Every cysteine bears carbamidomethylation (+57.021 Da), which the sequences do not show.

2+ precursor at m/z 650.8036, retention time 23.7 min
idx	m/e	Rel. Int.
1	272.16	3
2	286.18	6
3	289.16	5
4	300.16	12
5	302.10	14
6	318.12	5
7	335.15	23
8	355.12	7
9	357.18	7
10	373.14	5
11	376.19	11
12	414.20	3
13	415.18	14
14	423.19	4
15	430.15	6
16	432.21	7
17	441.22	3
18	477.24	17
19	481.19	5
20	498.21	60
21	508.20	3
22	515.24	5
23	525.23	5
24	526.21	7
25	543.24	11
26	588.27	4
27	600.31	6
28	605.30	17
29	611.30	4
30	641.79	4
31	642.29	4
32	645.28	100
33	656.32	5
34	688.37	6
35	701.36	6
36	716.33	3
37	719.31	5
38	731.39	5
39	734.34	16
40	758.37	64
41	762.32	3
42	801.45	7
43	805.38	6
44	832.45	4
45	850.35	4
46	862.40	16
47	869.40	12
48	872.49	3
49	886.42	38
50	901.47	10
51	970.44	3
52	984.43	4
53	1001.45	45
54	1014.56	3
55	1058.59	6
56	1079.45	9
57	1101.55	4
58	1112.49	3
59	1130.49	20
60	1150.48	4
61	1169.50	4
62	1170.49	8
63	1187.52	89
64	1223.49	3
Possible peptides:
- IGEDQLFYCR: confident, 99%
Mods: only the fixed ones; Molecular formula: C57H85N15O18S; Mass error: +0.7 ppm; Matched intensity: 73%; Source protein: FeS assembly protein SufB (sufB, Q1DD60); Location: 423-432; Species: Myxococcus xanthus; Measured neutral mass: 1299.593 Da
What each peak is: 272.16: a3, 300.16: b3, 302.10: internal GED, 318.12: y2-NH3, 335.15: y2, 355.12: internal EDQ-H2O, 357.18: internal DQL, 373.14: internal EDQ, 415.18: b4, 430.15: internal GEDQ, 481.19: y3-NH3, 498.21: y3, 515.24: a5, 525.23: b5-H2O, 526.21: b5-NH3, 543.24: b5, 642.29: precursor-NH3^2, 645.28: y4, 656.32: b6, 758.37: y5, 869.40: y6-NH3, 886.42: y6, 984.43: y7-NH3, 1001.45: y7, 1112.49: y8-H2O, 1130.49: y8, 1169.50: y9-H2O, 1170.49: y9-NH3, 1187.52: y9
Probable second peptide in the scan: MKLTDVLAGCGAEQTSGGR/3 at m/z 650.98, with 289.16: y3, 376.19: y4, 477.24: y5, 605.30: y6, 688.37: b6, 734.34: y7, 801.45: b7, 805.38: y8, 862.40: y9, 872.49: b8, 1079.45: y11

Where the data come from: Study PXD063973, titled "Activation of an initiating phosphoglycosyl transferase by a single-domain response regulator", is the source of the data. The material is from Myxococcus xanthus DK 1622. Experimental condition: strain: DK1622 background; material: cells. Digested with trypsin. Fragmentation was carried out by HCD, with Orbitrap Exploris 480 as the instrument.